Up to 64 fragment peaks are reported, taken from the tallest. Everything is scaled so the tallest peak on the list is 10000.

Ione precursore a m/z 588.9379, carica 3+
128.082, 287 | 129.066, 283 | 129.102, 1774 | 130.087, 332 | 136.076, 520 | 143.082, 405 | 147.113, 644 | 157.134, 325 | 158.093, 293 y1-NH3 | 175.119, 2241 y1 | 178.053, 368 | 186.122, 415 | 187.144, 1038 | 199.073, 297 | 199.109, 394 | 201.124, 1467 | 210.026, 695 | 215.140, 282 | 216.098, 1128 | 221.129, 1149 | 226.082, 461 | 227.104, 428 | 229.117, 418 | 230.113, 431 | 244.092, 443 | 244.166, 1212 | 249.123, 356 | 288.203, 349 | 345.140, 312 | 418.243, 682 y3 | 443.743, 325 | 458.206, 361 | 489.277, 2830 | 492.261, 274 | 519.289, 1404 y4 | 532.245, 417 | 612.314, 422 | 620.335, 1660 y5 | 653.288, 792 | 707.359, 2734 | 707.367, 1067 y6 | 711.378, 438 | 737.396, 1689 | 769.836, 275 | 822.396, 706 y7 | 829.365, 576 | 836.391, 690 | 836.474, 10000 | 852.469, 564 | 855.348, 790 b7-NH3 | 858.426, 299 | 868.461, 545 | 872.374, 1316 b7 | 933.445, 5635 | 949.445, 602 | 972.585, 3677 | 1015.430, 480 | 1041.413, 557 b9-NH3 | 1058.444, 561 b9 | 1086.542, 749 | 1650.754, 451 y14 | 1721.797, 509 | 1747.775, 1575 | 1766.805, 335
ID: [+43.0058]-ALERDEDADSTTKDR
Probability: 80%

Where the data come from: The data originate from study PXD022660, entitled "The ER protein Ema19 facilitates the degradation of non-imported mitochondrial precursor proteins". Organisms in this study: Chlamydomonas reinhardtii and Saccharomyces cerevisiae. The sample: material: cell lysate; medium: full medium with 2% glucose; extract: GFP-Trap co-immunoprecipitation, on-bead tryptic digest. For digestion, trypsin was used. Note that the instrument was Q Exactive HF. Processing: isotope clusters collapsed and converted to charge 1; other peaks left as measured.